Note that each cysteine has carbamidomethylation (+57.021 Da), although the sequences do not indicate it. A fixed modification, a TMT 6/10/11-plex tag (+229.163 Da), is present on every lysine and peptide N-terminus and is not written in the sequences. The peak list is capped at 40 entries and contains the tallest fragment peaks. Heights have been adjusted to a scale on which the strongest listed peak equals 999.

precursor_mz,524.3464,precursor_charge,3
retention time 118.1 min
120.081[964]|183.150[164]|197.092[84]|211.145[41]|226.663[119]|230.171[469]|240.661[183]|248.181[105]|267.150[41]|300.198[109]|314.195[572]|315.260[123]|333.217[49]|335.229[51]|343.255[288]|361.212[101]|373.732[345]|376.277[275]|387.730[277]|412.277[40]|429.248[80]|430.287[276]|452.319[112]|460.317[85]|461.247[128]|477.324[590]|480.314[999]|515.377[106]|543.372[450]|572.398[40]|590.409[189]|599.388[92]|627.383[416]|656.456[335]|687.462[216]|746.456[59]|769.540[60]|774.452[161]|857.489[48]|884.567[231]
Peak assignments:
376.277	y1 +K
477.324	y2 +T
590.409	y3 +L
687.462	y4 +P
343.255	b1 +I
430.287	b2 +S
543.372	b3 +I
656.456	b4 +I
769.540	b5 +L
884.567	b6 +D
572.398	y3-H2O
335.229	y4-H2O++
412.277	b2-H2O
315.260	a1
515.377	a3
230.171	tag ion
Matches: {"ISIILDPLTK": "99%"}
PTMs: only the fixed ones
Formula: C68[13C]8H133N13[15N]2O19
Precursor error: +4.0 ppm
Explained intensity: 41%
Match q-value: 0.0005
Observed mass: 1570.017 Da

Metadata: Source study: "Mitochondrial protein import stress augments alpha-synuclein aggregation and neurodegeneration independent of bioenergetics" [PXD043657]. Sample source (organism): Mus musculus. Sample details: material: spinal cord, Triton X-100 insoluble fraction; extract: 0.5% Triton X-100 insoluble fraction. The peptides come from proteins digested with trypsin. Acquired on Orbitrap Fusion Lumos.